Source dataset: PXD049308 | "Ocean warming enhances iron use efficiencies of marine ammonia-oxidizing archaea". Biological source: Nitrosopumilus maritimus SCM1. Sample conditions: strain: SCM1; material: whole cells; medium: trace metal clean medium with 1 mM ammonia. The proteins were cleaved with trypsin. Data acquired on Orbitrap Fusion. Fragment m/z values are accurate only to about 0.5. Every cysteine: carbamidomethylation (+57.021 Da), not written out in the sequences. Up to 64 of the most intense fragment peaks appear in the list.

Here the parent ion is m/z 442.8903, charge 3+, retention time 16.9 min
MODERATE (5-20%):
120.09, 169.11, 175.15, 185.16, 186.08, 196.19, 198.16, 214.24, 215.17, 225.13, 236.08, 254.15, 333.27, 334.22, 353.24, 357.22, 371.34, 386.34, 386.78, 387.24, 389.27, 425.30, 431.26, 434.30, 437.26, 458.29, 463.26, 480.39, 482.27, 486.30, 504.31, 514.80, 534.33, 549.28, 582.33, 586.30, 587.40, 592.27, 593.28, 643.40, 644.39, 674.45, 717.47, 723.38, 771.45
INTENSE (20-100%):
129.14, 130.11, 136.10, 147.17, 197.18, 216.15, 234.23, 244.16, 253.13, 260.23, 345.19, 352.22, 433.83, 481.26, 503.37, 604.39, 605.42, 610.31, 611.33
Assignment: DHVEELTNEIK, 0.99
PTMs: none; Elemental formula: C56H91N15O22; Explained intensity: 56%; Bond coverage: 9 of 10; Protein match: ATPase V (Nmar_0503, A9A1Y6); Neutral mass: 1325.649 Da
Peak assignments: y1-H2O = 129.14 | y1 = 147.17 | a2 = 225.13 | b2 = 253.13 | y2 = 260.23 | b3 = 352.22 | b3 isotope = 353.24 | y3 = 389.27 | precursor-H2O^3+ = 437.26 | b4-H2O = 463.26 | b4 = 481.26 | b4 isotope = 482.27 | y4-NH3 = 486.30 | y4 = 503.37 | y4 isotope = 504.31 | b9^2+ = 534.33 | b5-H2O = 592.27 | y5 = 604.39 | y5 isotope = 605.42 | b5 = 610.31 | b5 isotope = 611.33 | y6 = 717.47 | b6 = 723.38